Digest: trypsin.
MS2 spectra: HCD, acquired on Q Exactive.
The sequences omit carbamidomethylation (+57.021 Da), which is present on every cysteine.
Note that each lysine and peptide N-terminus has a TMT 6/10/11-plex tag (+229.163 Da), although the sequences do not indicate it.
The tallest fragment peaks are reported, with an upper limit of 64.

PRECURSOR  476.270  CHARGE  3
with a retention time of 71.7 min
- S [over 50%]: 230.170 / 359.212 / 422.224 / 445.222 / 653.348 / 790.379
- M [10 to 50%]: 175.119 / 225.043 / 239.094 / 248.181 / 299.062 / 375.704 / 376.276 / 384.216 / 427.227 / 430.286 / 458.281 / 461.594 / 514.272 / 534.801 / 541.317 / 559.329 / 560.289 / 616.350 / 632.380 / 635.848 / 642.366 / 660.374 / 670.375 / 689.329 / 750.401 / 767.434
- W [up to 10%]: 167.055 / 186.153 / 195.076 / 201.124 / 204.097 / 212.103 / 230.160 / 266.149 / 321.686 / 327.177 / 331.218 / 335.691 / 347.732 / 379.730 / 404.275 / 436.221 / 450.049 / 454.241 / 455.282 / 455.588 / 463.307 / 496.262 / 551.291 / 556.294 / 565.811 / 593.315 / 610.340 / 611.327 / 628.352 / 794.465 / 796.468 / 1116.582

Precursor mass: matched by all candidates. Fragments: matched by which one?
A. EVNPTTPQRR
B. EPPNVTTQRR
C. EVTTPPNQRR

EVTTPPNQRR, candidate C.

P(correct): 99%
Annotation: 175.119: y1; 201.124: int(VT); 212.103: int(PN); 230.170: intact tag; 327.177: y5-NH3^2; 331.218: y2; 335.691: y5^2; 359.212: b1; 375.704: y6-NH3^2; 384.216: y6^2; 430.286: a2; 458.281: b2; 496.262: int(PNQR); 534.801: y9^2; 541.317: b3-H2O; 556.294: y4-NH3; 559.329: b3; 593.315: int(PPNQR); 632.380: a4; 642.366: b4-H2O; 653.348: y5-NH3; 660.374: b4; 670.375: y5; 750.401: y6-NH3; 767.434: y6